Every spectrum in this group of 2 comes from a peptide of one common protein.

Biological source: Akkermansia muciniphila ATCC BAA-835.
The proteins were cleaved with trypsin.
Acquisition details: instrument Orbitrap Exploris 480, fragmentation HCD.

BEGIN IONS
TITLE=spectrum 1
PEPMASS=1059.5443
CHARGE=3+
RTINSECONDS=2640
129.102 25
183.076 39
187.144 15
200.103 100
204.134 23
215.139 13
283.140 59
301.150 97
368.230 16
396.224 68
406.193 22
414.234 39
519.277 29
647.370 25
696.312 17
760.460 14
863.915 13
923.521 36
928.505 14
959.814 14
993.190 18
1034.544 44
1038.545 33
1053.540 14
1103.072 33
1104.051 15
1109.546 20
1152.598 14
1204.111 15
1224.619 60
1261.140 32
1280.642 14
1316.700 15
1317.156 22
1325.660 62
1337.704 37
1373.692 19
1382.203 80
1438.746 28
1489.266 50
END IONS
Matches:
#1 AQTIIENCVHPDYKNILWDYLKLSDGK | 0.99
Fragment annotation: 200.103 b2, 301.150 b3, 1382.203 y23^2, 396.224 b4-H2O, 1325.660 y22^2, 1224.619 y10, 283.140 b3-H2O, 1489.266 y25^2, 1034.544 y17^2, 414.234 b4, 183.076 b2-NH3, 1337.704 y11, 923.521 y8, 1103.072 y18^2, 1038.545 y9, 1261.140 y21^2, 519.277 y5, 1438.746 y24^2, 129.102 y1-H2O, 647.370 y6, 204.134 y2, 1317.156 y22-NH3^2, 406.193 y4, 1109.546 b10, 1373.692 y23-NH3^2, 1204.111 y20^2, 187.144 TI-CO internal, 1053.540 precursor-H2O^3, 928.505 y15^2, 760.460 y7, 1152.598 y19^2, 215.139 TI internal, 863.915 b15^2

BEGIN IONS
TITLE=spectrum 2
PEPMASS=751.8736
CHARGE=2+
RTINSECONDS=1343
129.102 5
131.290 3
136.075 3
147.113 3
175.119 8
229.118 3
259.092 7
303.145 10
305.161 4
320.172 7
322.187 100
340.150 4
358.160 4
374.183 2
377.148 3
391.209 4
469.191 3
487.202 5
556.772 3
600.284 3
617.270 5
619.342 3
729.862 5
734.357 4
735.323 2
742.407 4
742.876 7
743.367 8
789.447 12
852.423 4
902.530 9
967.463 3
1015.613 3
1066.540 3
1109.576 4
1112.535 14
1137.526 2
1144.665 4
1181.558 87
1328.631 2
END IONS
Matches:
#1 YRAPYTTNVDFR | 0.99
Fragment annotation: 322.187 y2, 1181.558 b10, 1112.535 y9, 303.145 b2-NH3, 175.119 y1, 743.367 precursor-NH3^2, 320.172 b2, 734.357 b6-H2O, 305.161 y2-NH3, 391.209 b3, 852.423 y7, 556.772 y9^2, 136.075 Y immonium, 967.463 b8, 1066.540 b9, 1328.631 b11, 374.183 b3-NH3

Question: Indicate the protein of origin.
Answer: Succinate CoA transferase (Amuc_0206, B2UMA1).

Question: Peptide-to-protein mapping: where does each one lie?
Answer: YRAPYTTNVDFR (79-90), AQTIIENCVHPDYKNILWDYLKLSDGK (440-466).

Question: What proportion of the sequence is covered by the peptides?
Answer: They cover 39 of 498 residues (8%).